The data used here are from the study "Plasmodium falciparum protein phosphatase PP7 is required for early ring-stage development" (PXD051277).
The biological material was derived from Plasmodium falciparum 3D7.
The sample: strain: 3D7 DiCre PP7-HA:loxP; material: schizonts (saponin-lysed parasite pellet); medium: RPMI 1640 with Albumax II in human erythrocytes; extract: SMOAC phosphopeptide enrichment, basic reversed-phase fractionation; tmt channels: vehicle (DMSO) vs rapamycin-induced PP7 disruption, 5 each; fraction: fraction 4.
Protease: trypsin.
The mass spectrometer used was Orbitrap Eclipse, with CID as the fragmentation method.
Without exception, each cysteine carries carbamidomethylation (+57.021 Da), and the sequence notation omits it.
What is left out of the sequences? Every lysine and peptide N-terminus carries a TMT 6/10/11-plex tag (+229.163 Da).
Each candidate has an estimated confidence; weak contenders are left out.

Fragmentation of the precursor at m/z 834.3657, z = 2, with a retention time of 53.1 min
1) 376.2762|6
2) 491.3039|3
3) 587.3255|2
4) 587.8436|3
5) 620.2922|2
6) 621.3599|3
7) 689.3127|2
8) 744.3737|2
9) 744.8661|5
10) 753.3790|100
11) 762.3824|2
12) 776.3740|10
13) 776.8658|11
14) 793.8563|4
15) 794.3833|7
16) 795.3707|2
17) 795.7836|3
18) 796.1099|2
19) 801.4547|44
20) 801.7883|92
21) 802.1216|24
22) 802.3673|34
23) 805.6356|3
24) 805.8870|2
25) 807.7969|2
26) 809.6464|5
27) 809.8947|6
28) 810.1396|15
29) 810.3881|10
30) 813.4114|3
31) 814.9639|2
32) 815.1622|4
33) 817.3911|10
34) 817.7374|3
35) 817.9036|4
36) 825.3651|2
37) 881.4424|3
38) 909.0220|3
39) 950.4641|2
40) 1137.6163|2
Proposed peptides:
* NM(+15.99)ES(+79.97)MENMK	good, 90%
Modifications: oxidation on M2 and phosphorylation on S4 | Molecular formula: C58[13C]8H113N14[15N]2O25PS3 | Calculated mass: 1666.7172 Da | Precursor error: -0.2 ppm | Bonds covered: 4 of 8 | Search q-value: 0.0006 | From protein: tRNA (adenine(58)-N(1))-methyltransferase non-catalytic subunit TRM6 (PF3D7_0912800, Q8I324) | Protein positions: 200-208 | Observed mass: 1666.717 Da
Peak identities:
y1 376.2762
b3 620.2922
y3 621.3599
b4-H3PO4 689.3127
p-CH4SO 2+ 802.3673
p-H2O 2+ 825.3651
y5 881.4424
y6-H3PO4 950.4641